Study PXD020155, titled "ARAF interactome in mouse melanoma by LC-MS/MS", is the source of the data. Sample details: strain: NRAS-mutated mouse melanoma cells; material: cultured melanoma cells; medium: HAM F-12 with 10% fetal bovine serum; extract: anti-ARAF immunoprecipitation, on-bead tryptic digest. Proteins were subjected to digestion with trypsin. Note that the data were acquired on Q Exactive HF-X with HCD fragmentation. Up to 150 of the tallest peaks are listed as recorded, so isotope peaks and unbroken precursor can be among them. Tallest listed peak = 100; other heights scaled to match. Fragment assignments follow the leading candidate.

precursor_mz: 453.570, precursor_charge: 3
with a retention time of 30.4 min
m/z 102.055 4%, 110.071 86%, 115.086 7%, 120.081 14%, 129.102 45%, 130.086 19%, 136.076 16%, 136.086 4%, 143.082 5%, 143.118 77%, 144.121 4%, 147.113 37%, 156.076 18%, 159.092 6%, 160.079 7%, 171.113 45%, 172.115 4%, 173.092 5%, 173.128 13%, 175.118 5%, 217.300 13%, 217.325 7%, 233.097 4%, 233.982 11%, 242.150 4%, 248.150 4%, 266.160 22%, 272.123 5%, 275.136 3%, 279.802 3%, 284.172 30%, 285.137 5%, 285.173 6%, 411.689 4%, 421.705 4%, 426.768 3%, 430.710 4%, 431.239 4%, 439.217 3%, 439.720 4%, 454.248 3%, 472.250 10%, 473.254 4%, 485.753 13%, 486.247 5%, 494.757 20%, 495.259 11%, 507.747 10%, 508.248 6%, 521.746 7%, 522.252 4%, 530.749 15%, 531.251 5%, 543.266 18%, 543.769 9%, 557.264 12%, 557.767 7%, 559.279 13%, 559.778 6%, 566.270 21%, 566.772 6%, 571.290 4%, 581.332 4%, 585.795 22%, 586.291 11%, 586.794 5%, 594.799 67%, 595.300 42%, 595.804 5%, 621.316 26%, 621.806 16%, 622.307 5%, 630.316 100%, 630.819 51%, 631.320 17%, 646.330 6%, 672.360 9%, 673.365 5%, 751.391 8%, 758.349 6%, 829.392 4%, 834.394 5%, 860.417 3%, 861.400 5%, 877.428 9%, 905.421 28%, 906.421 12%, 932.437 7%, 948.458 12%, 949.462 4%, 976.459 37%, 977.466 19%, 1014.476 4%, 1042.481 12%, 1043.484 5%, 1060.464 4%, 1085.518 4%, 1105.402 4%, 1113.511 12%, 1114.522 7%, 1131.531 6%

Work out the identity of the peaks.
y1 +K 147.113
y2 +H 284.172
y3 +F 431.239
y5 +NT 646.330
y7++ +WR 494.757
y8++ +E 559.279
y9++ +A 594.799
y10++ +A 630.316
b2 +VA 171.113
b3 +A 242.150
y1-H2O 129.102
y1-NH3 130.086
y2-H2O 266.160
y7-H2O++ 485.753
y7-NH3++ 486.247
y9-H2O++ 585.795
y10-H2O++ 621.316
y10-NH3++ 621.806
a2 143.118
internal-AA-CO 115.086
internal-AA 143.082
internal-AAE 272.123
internal-FH 285.137
internal-AEWR 543.266
immonium E 102.055
immonium H 110.071
immonium F 120.081
immonium W 159.092
a2 iso1 144.121
b2 iso1 172.115
y2 iso1 285.173
y7++ iso1 495.259
y8++ iso1 559.778
y9-H2O++ iso1 586.291
y9-H2O++ iso2 586.794
y9++ iso1 595.300
y9++ iso2 595.804
y10-NH3++ iso1 622.307
y10++ iso1 630.819
y10++ iso2 631.320

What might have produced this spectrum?
VAAEWRNTFHK
Confidence in the match: firm

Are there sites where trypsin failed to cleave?
1, namely after R6.